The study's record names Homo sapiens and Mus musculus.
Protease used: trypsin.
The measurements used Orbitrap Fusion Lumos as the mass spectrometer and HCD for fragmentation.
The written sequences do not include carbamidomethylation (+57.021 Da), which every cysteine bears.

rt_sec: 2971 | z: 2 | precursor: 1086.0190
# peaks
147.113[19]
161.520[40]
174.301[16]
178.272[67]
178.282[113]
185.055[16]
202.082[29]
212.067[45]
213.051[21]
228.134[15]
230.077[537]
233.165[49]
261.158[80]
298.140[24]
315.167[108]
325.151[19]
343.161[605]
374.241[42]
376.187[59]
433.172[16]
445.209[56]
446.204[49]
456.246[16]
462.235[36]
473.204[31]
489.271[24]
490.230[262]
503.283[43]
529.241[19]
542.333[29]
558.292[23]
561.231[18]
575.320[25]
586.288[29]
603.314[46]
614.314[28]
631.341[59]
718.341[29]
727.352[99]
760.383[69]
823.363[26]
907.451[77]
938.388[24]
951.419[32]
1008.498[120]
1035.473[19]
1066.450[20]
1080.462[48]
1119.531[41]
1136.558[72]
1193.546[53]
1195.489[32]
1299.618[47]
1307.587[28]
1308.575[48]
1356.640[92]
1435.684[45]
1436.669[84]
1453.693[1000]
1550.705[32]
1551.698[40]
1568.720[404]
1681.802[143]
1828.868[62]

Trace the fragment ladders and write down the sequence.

Neutral precursor mass: 2170.023 Da, from m/z 1086.0190 at charge 2+.

y series | from C-terminus | start H2O + H+ (19.018):
y1 147.113: +128.095 = K
y2 261.158: +114.045 = N
y3 374.241: +113.083 = L/I
y4 503.283: +129.042 = E
y5 631.341: +128.058 = Q
y6 760.383: +129.042 = E
y7 907.451: +147.068 = F
y8 1008.498: +101.047 = T
y9 1136.558: +128.060 = Q
y10 1299.618: +163.060 = Y
y11 1356.640: +57.022 = G
y12 1453.693: +97.053 = P
y13 1568.720: +115.027 = D
y14 1681.802: +113.082 = L/I
y15 1828.868: +147.066 = F
Remainder from the last y ion to MH+: 342.16 = possibly R + W

Start at 1.007 (a proton) and follow the b series from the N-terminus:
b2 230.077: +229.070 = possibly D + N
b3 343.161: +113.084 = L/I
b4 490.230: +147.069 = F
b5 603.314: +113.084 = L/I
b6 718.341: +115.027 = D
b? 1035.473: +317.132 = possibly M + W

So far the sequence reads <gap 229.070>LFLDPGYQTFEQELNK, with masses in place of the unread parts. Mass does not tell L from I, so L stands for either.

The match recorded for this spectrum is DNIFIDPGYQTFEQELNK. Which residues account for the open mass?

229.070: DN, 229.070 by calculation
Peptide mass: 2170.022 Da (calculated).

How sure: 0.99
Fragment matches: 147.113 (y1) | 202.082 (a2) | 212.067 (b2-18) | 213.051 (b2-17) | 228.134 (internal NI) | 230.077 (b2) | 261.158 (y2) | 315.167 (a3) | 325.151 (b3-18) | 343.161 (b3) | 374.241 (y3) | 376.187 (internal FID) | 433.172 (internal DPGY) | 446.204 (internal PGYQ) | 462.235 (a4) | 473.204 (b4-17) | 489.271 (internal IFID) | 490.230 (b4) | 503.283 (y4) | 575.320 (a5) | 586.288 (b5-17) | 603.314 (b5) | 614.314 (y5-17) | 631.341 (y5) | 718.341 (b6) | 727.352 (y12^2) | 760.383 (y6) | 907.451 (y7) | 1008.498 (y8) | 1035.473 (b9) | 1119.531 (y9-17) | 1136.558 (y9) | 1299.618 (y10) | 1356.640 (y11) | 1435.684 (y12-18) | 1436.669 (y12-17) | 1453.693 (y12) | 1550.705 (y13-18) | 1551.698 (y13-17) | 1568.720 (y13) | 1681.802 (y14) | 1828.868 (y15)